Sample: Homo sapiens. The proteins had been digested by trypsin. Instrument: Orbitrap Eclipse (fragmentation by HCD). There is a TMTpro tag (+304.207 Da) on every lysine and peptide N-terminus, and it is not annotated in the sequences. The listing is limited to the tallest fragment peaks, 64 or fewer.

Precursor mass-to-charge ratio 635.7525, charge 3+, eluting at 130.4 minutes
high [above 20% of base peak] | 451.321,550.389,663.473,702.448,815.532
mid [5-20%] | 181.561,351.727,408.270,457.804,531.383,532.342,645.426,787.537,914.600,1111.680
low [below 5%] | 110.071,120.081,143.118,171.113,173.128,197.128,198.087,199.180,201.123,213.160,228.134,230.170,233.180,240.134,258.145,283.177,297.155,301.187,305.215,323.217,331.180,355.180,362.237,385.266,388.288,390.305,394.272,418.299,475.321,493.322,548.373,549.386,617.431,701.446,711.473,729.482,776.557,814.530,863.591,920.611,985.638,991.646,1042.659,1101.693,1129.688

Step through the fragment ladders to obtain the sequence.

Given a precursor m/z of 635.7525 and a charge of 3+, the neutral mass equals 1904.236 Da.

y ions read from the C-terminal end; the starting point is water plus a proton (19.018):
y1 451.321: +432.303 = K(+304.21)
y2 550.389: +99.068 = V
y3 663.473: +113.084 = L/I
y4 776.557: +113.084 = L/I
y5 863.591: +87.034 = S
y6 920.611: +57.020 = G
y7 991.646: +71.035 = A
Subtracting the last y ion from MH+: 913.60 = an unassigned stretch

From a start of one proton (1.007), the b ions read from the N-terminal end:
b1 362.237: +361.230 = G with the terminal +304.21
b2 475.321: +113.084 = L/I
b3 532.342: +57.021 = G
b4 645.426: +113.084 = L/I
b5 702.448: +57.022 = G
b6 815.532: +113.084 = L/I
b7 914.600: +99.068 = V
b8 985.638: +71.038 = A
b9 1042.659: +57.021 = G
b10 1129.688: +87.029 = S

Matched peptide: GLGLGIVAGSLLVK. Calculated mass: 1904.232 Da. These steps cannot tell L from I.

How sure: high
Identified fragments: internal LG-CO = 143.118 | internal LG = 171.113 | internal SL-CO = 173.128 | internal SL = 201.123 | internal IV = 213.160 | internal GLG = 228.134 | internal GSL-H2O = 240.134 | internal GSL = 258.145 | whole tag = 305.215 | b1 = 362.237 | y1 = 451.321 | b2 = 475.321 | b3 = 532.342 | y2 = 550.389 | a4 = 617.431 | b4 = 645.426 | y3 = 663.473 | b5 = 702.448 | y4 = 776.557 | a6 = 787.537 | b6 = 815.532 | y5 = 863.591 | b7 = 914.600 | y6 = 920.611 | b8 = 985.638 | y7 = 991.646 | b9 = 1042.659 | a10 = 1101.693 | b10-H2O = 1111.680 | b10 = 1129.688